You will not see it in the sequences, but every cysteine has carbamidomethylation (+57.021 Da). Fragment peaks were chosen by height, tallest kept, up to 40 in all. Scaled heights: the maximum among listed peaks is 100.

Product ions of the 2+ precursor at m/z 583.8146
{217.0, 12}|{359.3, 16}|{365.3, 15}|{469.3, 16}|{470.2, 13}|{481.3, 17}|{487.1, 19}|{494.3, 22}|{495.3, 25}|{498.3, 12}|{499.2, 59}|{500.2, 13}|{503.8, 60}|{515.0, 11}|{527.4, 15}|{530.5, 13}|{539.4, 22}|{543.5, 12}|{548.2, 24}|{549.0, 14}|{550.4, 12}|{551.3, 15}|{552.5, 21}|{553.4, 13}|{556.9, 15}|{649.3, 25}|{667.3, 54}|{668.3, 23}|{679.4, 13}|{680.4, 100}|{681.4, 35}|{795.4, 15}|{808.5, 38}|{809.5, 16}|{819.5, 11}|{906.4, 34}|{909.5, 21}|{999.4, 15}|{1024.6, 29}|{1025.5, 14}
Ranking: {"AADTQVSETLK(+4.03)": "99%"}
Molecular formula: C48H79[2H]4N13O20
Monoisotopic mass: 1165.6128 Da
Precursor mass error: +1.5 ppm
Matched intensity: 45%
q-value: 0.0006
Protein: Stalled ribosome sensor GCN1 (GCN1, Q92616)
Taxon: Homo sapiens
Precursor neutral mass: 1165.615 Da
Stretches of unproven order: V6-S7, T9-K11
Interpreted peaks: 365.3 y3 | 494.3 y4 | 680.4 y6 | 808.5 y7 | 909.5 y8 | 1024.6 y9 | 359.3 b4 | 487.1 b5 | 503.8 y9-H2O^2+ | 469.3 b5-H2O | 999.4 b10-NH3 | 681.4 y6 iso1 | 809.5 y7 iso1 | 1025.5 y9 iso1

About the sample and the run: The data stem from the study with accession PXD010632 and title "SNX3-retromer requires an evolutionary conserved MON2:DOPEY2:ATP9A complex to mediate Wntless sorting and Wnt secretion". The sample comes from Homo sapiens. Digestion protease: trypsin. These are CID spectra acquired on LTQ Orbitrap Velos. Fragment m/z values are accurate only to about 0.5.